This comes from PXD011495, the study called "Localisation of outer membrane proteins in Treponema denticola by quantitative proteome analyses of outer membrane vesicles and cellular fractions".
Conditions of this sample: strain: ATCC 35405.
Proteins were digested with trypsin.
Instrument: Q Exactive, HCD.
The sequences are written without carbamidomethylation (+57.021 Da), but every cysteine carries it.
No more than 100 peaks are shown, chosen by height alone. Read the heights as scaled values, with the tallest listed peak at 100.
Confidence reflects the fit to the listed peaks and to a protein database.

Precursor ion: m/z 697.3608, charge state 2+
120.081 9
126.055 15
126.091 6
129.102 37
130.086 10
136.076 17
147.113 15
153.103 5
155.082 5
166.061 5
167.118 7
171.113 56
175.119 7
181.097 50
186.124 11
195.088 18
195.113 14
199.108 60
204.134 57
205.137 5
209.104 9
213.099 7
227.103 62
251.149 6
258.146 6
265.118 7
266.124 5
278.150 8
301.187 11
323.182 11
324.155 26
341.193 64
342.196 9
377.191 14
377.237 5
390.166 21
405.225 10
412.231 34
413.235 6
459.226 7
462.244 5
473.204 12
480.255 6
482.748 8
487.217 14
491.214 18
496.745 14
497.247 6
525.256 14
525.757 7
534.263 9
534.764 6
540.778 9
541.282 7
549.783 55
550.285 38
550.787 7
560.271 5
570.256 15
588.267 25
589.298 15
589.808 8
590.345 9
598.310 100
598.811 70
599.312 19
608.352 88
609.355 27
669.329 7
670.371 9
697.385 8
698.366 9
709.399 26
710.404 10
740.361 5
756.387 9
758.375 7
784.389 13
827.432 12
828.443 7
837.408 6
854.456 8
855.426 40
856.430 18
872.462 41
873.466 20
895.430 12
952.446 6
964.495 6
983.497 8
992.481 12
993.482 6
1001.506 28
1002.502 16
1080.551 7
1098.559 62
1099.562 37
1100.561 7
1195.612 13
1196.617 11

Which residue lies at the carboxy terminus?
K, that is, lysine.

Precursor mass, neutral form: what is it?
The neutral mass is 1392.707 Da, from (m/z − 1.00728) × 2.

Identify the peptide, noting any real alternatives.
PTPPEYTPVAHGK
Est. probability: 0.99
Other possibilities: none

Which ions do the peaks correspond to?
  129.102 y1-18
  130.086 y1-17
  136.076 imm(Y)
  147.113 y1
  167.118 PP-28 internal
  171.113 a2
  181.097 b2-18
  186.124 y2-18
  195.088 HG internal
  195.113 PP internal
  199.108 b2
  204.134 y2
  205.137 y2 13C
  209.104 AH internal
  227.103 PE internal
  265.118 YT internal
  266.124 AHG internal
  278.150 b3-18
  323.182 y3-18
  324.155 PPE internal
  341.193 y3
  342.196 y3 13C
  390.166 PEY internal
  405.225 PVAH internal
  412.231 y4
  413.235 y4 13C
  462.244 PVAHG internal
  487.217 PPEY internal
  491.214 PEYT internal
  540.778 y10-18^2+
  541.282 y10-18^2+ 13C
  549.783 y10^2+
  550.285 y10^2+ 13C
  550.787 y10^2+ 13C2
  588.267 PPEYT internal
  598.310 y11^2+
  598.811 y11^2+ 13C
  599.312 y11^2+ 13C2
  608.352 y6
  609.355 y6 13C
  709.399 y7
  710.404 y7 13C
  854.456 y8-18
  872.462 y8
  873.466 y8 13C
  983.497 y9-18
  1001.506 y9
  1002.502 y9 13C
  1080.551 y10-18
  1098.559 y10
  1099.562 y10 13C
  1100.561 y10 13C2
  1195.612 y11
  1196.617 y11 13C